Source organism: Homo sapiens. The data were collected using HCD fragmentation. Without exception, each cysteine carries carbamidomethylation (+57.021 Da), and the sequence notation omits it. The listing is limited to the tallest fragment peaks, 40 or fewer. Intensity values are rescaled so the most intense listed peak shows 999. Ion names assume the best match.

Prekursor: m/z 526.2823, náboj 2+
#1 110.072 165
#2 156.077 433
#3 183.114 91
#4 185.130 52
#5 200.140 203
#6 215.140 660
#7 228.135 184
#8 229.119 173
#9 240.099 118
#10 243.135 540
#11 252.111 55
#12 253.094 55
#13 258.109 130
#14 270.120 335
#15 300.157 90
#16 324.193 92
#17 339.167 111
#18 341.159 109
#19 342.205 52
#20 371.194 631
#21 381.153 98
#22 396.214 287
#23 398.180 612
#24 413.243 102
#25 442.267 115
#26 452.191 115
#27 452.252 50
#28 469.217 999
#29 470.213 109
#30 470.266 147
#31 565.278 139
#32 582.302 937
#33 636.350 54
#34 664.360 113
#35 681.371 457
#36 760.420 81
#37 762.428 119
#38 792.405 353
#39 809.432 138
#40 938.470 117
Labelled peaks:
* 156.08 = y1
* 270.12 = y2
* 341.16 = y3
* 398.18 = y4
* 469.22 = y5
* 582.30 = y6
* 681.37 = y7
* 809.43 = y8
* 938.47 = y9
* 243.14 = b2
* 371.19 = b3
* 470.27 = b4
* 252.11 = y2-H2O
* 253.09 = y2-NH3
* 381.15 = y4-NH3
* 452.19 = y5-NH3
* 565.28 = y6-NH3
* 792.41 = y8-NH3
* 452.25 = b4-H2O
* 215.14 = a2
* 442.27 = a4
* 185.13 = internal IA
* 200.14 = internal QV-CO
* 228.14 = internal QV
* 240.10 = internal EQ-H2O
* 258.11 = internal EQ
* 110.07 = H immonium
Candidates: {"LEQVIAGANH": "99%"}
Calculated mass: 1050.5458 Da
Mass error: +4.0 ppm
Backbone bonds with an ion: 9 of 9
Protein match: Paraneoplastic antigen Ma1 (PNMA1, Q8ND90)
Residues: 291-300
Protein's organism: Homo sapiens
Observed mass: 1050.550 Da
Residues the ladder does not order: none